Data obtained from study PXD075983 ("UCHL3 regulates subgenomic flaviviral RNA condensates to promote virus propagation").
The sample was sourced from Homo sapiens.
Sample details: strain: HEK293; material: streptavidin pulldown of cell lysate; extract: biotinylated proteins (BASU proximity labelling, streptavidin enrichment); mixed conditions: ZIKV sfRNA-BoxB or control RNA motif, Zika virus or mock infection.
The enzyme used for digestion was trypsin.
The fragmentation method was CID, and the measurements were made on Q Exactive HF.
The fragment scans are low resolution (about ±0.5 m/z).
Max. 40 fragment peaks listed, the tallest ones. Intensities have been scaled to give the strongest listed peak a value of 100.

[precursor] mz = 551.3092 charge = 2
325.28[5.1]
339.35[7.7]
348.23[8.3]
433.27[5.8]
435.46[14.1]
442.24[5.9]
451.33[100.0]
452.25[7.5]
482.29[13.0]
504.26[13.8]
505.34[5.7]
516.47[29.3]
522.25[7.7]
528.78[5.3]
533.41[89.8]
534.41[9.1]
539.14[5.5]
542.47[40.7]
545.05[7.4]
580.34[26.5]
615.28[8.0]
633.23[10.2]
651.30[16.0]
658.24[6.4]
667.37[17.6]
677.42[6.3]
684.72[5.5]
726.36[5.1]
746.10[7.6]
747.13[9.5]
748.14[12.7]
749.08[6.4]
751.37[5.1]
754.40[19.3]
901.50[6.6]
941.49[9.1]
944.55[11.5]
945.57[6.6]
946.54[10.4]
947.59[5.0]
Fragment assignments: 348.23 -> b3, 433.27 -> y1-H2O, 451.33 -> y1, 452.25 -> y1 isotope, 504.26 -> b5-H2O, 505.34 -> b5-H2O isotope, 522.25 -> b5, 542.47 -> p-H2O++, 580.34 -> y2, 633.23 -> b6-H2O, 651.30 -> b6, 667.37 -> y3, 754.40 -> y4, 901.50 -> y5
Rank 1: SIFSSEK(+304.21)
ID confidence: 99%
Matched intensity: 48% | Bonds covered: 5 of 6 | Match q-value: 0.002 | Protein's organism: Homo sapiens | Measured neutral mass: 1100.604 Da | Order not shown by the fragments: S1-I2